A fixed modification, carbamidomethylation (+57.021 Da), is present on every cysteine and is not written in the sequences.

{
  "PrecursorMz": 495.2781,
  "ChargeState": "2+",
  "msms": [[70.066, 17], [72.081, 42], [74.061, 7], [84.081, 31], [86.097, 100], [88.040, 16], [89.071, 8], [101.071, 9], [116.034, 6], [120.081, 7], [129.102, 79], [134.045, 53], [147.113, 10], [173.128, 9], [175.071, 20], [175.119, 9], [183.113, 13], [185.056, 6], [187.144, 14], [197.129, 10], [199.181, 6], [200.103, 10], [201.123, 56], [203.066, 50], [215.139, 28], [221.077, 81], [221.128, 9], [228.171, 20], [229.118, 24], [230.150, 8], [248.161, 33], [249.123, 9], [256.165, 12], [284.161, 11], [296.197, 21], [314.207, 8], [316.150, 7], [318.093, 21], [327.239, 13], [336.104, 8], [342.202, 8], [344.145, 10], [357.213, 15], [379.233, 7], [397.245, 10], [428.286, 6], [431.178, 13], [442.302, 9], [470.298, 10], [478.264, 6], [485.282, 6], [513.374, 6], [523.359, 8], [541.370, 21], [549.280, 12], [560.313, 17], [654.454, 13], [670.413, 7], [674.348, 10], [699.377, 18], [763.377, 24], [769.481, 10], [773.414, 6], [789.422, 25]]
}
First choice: VKVTILDSD
Certainty: confident
Modified residues: none | Precursor error: -2.5 ppm | Explained intensity: 49% | Bond coverage: 7 of 8 | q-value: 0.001 | From protein: Putative Surface associated S-layer protein (NCAV_0187, A0A2K5AP30) | Location: 894-902 | Observed mass: 988.542 Da | Specificity: one end was not made by the enzyme | Residues whose order the peaks leave open: V1-K2
Peak labels: 72.081 V immonium | 74.061 T immonium | 84.081 K-NH3 immonium | 86.097 L/I immonium | 88.040 D immonium | 116.034 y(1)-H2O | 134.045 y(1) | 203.066 y(2)-H2O | 221.077 y(2) | 228.171 b(2) | 296.197 int(VTI-H2O) | 314.207 int(VTI) | 316.150 int(LDS) | 318.093 y(3)-H2O | 327.239 b(3) | 336.104 y(3) | 342.202 int(ILD) | 428.286 b(4) | 431.178 y(4)-H2O | 442.302 int(KVTI) | 513.374 a(5) | 523.359 b(5)-H2O | 541.370 b(5) | 654.454 b(6) | 769.481 b(7)

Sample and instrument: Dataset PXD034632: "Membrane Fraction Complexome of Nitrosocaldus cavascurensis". Species: Candidatus Nitrosocaldus cavascurensis. Sample conditions: material: cell membrane fraction; medium: freshwater medium with 1 mM ammonium chloride and 1 mM pyruvate; setting: bioreactor batch culture at 68 °C, pH 7.0; extract: n-dodecyl-beta-D-maltoside solubilized membrane proteins, blue-native PAGE gel bands. Protease for the digest: trypsin. Instrument of acquisition: Q Exactive HF. Multiply charged fragments may be listed at their singly charged m/z, since the data were charge-deconvoluted.